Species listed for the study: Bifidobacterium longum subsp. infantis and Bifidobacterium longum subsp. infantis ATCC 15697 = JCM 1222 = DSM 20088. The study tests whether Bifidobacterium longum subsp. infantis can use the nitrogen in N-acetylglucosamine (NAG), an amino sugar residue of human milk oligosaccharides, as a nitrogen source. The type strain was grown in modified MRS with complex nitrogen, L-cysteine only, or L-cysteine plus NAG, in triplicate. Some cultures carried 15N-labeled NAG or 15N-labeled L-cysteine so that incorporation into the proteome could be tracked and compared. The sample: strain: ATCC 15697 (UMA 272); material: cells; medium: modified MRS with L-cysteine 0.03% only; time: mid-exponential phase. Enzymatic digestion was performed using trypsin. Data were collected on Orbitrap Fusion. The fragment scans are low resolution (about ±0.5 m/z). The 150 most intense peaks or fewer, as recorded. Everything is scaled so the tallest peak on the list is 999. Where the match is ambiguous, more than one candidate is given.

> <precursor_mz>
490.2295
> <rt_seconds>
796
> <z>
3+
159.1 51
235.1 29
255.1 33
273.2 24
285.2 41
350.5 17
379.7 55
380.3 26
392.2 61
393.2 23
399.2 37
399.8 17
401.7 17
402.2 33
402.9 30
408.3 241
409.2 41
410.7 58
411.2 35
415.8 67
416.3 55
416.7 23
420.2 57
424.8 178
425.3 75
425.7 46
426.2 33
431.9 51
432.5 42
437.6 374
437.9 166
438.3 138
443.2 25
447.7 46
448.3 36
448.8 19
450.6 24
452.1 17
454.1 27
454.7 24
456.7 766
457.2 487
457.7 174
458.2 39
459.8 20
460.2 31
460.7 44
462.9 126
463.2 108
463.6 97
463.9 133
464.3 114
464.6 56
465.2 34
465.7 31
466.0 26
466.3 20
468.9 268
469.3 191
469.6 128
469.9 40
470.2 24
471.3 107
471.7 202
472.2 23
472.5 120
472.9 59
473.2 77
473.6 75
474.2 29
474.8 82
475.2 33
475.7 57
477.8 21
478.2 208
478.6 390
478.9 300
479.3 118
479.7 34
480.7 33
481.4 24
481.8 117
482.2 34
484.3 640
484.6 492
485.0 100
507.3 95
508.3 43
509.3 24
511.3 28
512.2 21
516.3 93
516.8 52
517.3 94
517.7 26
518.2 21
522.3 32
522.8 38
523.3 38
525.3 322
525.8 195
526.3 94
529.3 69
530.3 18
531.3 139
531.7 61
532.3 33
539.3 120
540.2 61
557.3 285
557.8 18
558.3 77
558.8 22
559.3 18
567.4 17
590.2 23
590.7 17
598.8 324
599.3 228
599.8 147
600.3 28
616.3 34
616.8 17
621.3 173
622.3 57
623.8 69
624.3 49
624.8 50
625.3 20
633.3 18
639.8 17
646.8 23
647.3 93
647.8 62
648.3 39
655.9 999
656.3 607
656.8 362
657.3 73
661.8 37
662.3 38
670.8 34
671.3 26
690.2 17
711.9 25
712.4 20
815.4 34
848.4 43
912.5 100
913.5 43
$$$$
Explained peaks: 507.3 y5, 621.3 y6 +N, 815.4 y8 +GH, 912.5 y9 +P, 456.7 y9^2, 525.3 y10^2 +H, 598.8 y11^2 +F, 655.9 y12^2 +N, 437.6 y12^3, 159.1 b2 +GT, 273.2 b3 +N, 420.2 b4 +F, 557.3 b5 +H, 848.4 b8 +PGH, 424.8 b8^2, 481.8 b9^2 +N, 531.3 b10^2 +V, 539.3 b5-18, 408.3 y4 or y8^2, 484.3 precursor-18^3, 508.3 y5 13C, 622.3 y6 13C, 913.5 y9 13C
Leading candidate: GTNFHPGHNVGM(ox)GK 99%
Calculated mass: 1467.6677 Da; Mass error: -0.7 ppm; Share of listed intensity explained: 35%; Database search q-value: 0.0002; Source protein: Large ribosomal subunit protein bL27 (rpmA, B7GNK2); Residues: 42-55; Protein's organism: Bifidobacterium longum; Observed mass: 1467.667 Da; Residues the ladder does not order: G1-T2, G7-H8, G11-K14